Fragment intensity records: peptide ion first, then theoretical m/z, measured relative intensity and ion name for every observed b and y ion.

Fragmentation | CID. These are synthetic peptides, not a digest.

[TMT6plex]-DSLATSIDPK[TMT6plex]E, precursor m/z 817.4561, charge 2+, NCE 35
m/z 345.197 (4) (b1)
m/z 432.229 (3) (b2)
m/z 505.318 (2) (y2)
m/z 545.313 (5) (b3)
m/z 601.845 (8) (y9^2+)
m/z 602.371 (91) (y3)
m/z 616.350 (6) (b4)
m/z 717.398 (10) (y4)
m/z 743.930 (7) (b10^2+)
m/z 804.430 (2) (b6)
m/z 830.482 (1) (y5)
m/z 917.514 (6) (y6)
m/z 1018.562 (5) (y7)
m/z 1032.541 (100) (b8)
m/z 1089.599 (4) (y8)
m/z 1289.715 (3) (y10)

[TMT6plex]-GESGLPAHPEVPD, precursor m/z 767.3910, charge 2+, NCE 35
m/z 231.098 (1) (y2)
m/z 330.166 (2) (y3)
m/z 489.764 (11) (b8^2+)
m/z 556.261 (11) (y5)
m/z 602.812 (36) (b10^2+)
m/z 652.346 (100) (b11^2+)
m/z 673.372 (10) (b5)
m/z 693.320 (2) (y6)
m/z 700.872 (2) (b12^2+)
m/z 841.462 (9) (b7)
m/z 861.410 (3) (y8)
m/z 978.521 (37) (b8)
m/z 1303.684 (1) (b11)

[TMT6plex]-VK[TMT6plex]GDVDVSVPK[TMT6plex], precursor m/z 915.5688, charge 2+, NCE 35
m/z 329.239 (1) (b1)
m/z 376.276 (43) (y1)
m/z 473.328 (100) (y2)
m/z 536.824 (10) (b6^2+)
m/z 572.397 (5) (y3)
m/z 586.358 (4) (b7^2+)
m/z 629.874 (6) (b8^2+)
m/z 659.429 (7) (y4)
m/z 679.408 (2) (b9^2+)
m/z 686.497 (18) (b2)
m/z 743.518 (4) (b3)
m/z 751.453 (11) (y10^2+)
m/z 758.497 (45) (y5)
m/z 858.545 (34) (b4)
m/z 873.524 (5) (y6)
m/z 957.613 (5) (b5)
m/z 972.593 (16) (y7)
m/z 1072.640 (60) (b6)
m/z 1144.641 (5) (y9)
m/z 1171.709 (12) (b7)
m/z 1258.741 (20) (b8)
m/z 1357.809 (41) (b9)
m/z 1501.899 (2) (y10)

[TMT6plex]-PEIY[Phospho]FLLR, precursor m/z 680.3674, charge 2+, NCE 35
m/z 274.681 (2) (y4^2+)
m/z 288.203 (19) (y2)
m/z 327.223 (2) (b1)
m/z 396.196 (2) (y5^2+)
m/z 401.287 (6) (y3)
m/z 452.738 (7) (y6^2+)
m/z 456.266 (56) (b2)
m/z 517.260 (6) (y7^2+)
m/z 548.355 (15) (y4)
m/z 569.350 (27) (b3)
m/z 791.385 (31) (y5)
m/z 812.379 (38) (b4)
m/z 904.469 (57) (y6)
m/z 959.448 (52) (b5)
m/z 1033.512 (4) (y7)
m/z 1072.532 (89) (b6)
m/z 1185.616 (100) (b7)

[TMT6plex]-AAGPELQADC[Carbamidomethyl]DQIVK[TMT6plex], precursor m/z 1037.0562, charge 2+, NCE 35
m/z 301.207 (7) (b1)
m/z 372.244 (16) (b2)
m/z 376.276 (36) (y1)
m/z 429.266 (15) (b3)
m/z 475.344 (29) (y2)
m/z 526.319 (2) (b4)
m/z 588.428 (10) (y3)
m/z 589.308 (2) (y8^2+)
m/z 655.361 (42) (b5)
m/z 716.487 (70) (y4)
m/z 768.445 (29) (b6)
m/z 822.927 (4) (y12^2+)
m/z 831.514 (9) (y5)
m/z 851.438 (2) (y13^2+)
m/z 886.956 (5) (y14^2+)
m/z 896.504 (42) (b7)
m/z 967.541 (21) (b8)
m/z 991.544 (83) (y6)
m/z 1082.568 (76) (b9)
m/z 1106.571 (27) (y7)
m/z 1177.608 (42) (y8)
m/z 1242.599 (6) (b10)
m/z 1305.667 (24) (y9)
m/z 1357.625 (100) (b11)
m/z 1418.751 (30) (y10)
m/z 1485.684 (19) (b12)
m/z 1547.794 (3) (y11)
m/z 1598.768 (26) (b13)
m/z 1644.846 (20) (y12)
m/z 1697.837 (40) (b14)
m/z 1701.868 (25) (y13)
m/z 1772.905 (20) (y14)

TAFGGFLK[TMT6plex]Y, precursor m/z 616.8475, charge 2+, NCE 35
m/z 320.160 (4) (b3)
m/z 377.182 (3) (b4)
m/z 400.249 (1) (y4^2+)
m/z 428.760 (2) (y5^2+)
m/z 434.203 (2) (b5)
m/z 457.271 (21) (y6^2+)
m/z 526.311 (100) (b8^2+)
m/z 530.805 (32) (y7^2+)
m/z 539.339 (28) (y2)
m/z 566.324 (4) (y8^2+)
m/z 581.272 (12) (b6)
m/z 652.423 (21) (y3)
m/z 694.356 (10) (b7)
m/z 799.492 (8) (y4)
m/z 856.513 (8) (y5)
m/z 913.534 (12) (y6)
m/z 1060.603 (2) (y7)

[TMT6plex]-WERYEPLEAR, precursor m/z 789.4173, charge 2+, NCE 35
m/z 246.156 (24) (y2)
m/z 357.693 (3) (y6^2+)
m/z 375.199 (8) (y3)
m/z 416.250 (6) (b1)
m/z 488.283 (5) (y4)
m/z 497.253 (6) (b5^2+)
m/z 517.275 (17) (y8^2+)
m/z 545.292 (39) (b2)
m/z 585.336 (100) (y5)
m/z 602.322 (5) (b7^2+)
m/z 666.843 (26) (b8^2+)
m/z 701.393 (15) (b3)
m/z 702.361 (25) (b9^2+)
m/z 714.378 (14) (y6)
m/z 864.457 (14) (b4)
m/z 877.441 (21) (y7)
m/z 993.499 (86) (b5)
m/z 1033.542 (25) (y8)
m/z 1162.585 (2) (y9)
m/z 1203.636 (10) (b7)
m/z 1332.679 (93) (b8)
m/z 1403.716 (32) (b9)